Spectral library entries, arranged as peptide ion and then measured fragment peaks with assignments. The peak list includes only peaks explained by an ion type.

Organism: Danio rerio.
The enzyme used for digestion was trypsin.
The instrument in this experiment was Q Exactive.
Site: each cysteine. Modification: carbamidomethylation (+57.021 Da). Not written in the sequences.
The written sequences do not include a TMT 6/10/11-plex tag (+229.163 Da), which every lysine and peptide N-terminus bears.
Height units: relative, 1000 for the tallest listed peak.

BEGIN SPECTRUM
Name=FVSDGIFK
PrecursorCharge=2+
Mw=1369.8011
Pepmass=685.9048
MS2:
mz 230.171 intens 1000 [cleaved tag]
mz 376.278 intens 209 [y1]
mz 377.240 intens 486 [b1]
mz 476.307 intens 157 [b2]
mz 523.345 intens 159 [y2]
mz 678.368 intens 528 [b4]
mz 693.451 intens 361 [y4]
mz 735.386 intens 136 [b5]
mz 820.482 intens 166 [a6]
mz 848.475 intens 127 [b6]
END SPECTRUM
Match confidence: 0.99